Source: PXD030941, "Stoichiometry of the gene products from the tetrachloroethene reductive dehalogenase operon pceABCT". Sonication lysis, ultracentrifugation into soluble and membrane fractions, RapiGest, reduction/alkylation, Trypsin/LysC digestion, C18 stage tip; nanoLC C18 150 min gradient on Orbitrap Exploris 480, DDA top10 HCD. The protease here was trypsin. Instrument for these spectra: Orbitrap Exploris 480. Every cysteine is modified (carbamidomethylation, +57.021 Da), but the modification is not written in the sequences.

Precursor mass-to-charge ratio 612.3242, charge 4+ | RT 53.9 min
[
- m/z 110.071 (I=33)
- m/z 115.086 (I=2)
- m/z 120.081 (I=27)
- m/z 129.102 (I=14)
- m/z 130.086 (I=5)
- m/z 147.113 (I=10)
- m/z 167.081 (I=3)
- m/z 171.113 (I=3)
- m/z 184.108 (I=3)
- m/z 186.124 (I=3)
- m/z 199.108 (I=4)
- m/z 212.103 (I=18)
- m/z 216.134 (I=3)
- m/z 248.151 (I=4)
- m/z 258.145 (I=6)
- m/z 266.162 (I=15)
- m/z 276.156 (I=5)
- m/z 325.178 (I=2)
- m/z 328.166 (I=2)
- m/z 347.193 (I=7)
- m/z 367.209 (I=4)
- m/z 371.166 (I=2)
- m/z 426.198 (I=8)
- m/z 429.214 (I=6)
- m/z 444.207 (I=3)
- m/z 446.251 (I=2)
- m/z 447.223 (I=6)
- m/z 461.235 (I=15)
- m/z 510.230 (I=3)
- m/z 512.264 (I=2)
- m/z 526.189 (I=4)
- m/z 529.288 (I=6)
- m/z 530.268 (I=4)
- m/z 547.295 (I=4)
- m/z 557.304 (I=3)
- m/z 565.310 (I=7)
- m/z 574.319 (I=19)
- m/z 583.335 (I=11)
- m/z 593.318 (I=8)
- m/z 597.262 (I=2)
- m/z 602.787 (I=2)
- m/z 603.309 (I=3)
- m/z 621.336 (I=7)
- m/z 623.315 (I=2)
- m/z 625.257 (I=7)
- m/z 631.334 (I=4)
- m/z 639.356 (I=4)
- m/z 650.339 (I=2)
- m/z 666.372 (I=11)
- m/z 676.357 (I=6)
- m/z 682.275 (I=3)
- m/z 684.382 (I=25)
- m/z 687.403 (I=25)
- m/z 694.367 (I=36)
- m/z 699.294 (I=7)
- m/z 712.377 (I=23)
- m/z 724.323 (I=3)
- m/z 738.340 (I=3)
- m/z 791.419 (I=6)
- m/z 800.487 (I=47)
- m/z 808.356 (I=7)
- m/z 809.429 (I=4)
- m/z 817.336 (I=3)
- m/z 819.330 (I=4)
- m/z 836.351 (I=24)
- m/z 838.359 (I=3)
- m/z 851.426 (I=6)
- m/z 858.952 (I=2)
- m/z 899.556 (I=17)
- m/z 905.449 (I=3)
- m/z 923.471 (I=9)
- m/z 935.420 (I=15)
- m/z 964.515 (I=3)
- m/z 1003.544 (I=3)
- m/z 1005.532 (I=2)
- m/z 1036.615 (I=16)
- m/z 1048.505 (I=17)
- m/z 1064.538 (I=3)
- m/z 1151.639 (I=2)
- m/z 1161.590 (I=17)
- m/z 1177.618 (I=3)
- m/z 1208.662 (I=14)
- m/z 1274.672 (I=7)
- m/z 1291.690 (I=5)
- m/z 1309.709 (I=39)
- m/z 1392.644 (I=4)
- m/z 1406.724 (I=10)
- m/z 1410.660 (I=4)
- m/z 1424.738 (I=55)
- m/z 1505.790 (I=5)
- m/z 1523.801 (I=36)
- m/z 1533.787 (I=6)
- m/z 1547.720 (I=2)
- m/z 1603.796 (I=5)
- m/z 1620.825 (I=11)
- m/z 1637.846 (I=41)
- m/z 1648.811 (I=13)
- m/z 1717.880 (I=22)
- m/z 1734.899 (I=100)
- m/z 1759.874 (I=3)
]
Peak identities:
y1+ +K 147.113
y2+ +E 276.156
y3+ +A 347.193
y4+ +N 461.235
y5+ +I 574.319
y6+ +I 687.403
y7+ +I 800.487
y8+ +V 899.556
y9+ +H 1036.615
y10+ +D 1151.639
y11+ +G 1208.662
y12+ +T 1309.709
y13+ +D 1424.738
y14+ +V 1523.801
y15+ +N 1637.846
y16+ +P 1734.899
b2+ +HK 266.162
b6+ 712.377
b7+ +P 809.429
b8+ +N 923.471
b13+ 1410.660
b14+ +H 1547.720
b16+ +VI 1759.874
y1-H2O+ 129.102
y1-NH3+ 130.086
y2-H2O+ 258.145
y4-NH3+ 444.207
y12-H2O+ 1291.690
y13-H2O+ 1406.724
y14-H2O+ 1505.790
y15-NH3+ 1620.825
y16-NH3+ 1717.880
y16-H2O++ 858.952
b2-H2O+ 248.151
b4-H2O+ 446.251
b5-H2O+ 593.318
b6-H2O+ 694.367
b7-H2O+ 791.419
b13-H2O+ 1392.644
a6+ 684.382
int PT-CO 171.113
int PN-CO 184.108
int PT 199.108
int PN 212.103
int PNVD 426.198
int PTFT 447.223
H immonium 110.071
F immonium 120.081
Peptide call: HKPTFTPNVDTGDHVIIINAEK
Estimated confidence: 99%
Also possible: none
Mods: none
Elemental formula: C109H172N30O34
Calculated mass: 2445.2652 Da
Explained intensity: 73%
Cleavages seen: 17 of 21
Order not shown by the fragments: H1-K2, P3-T6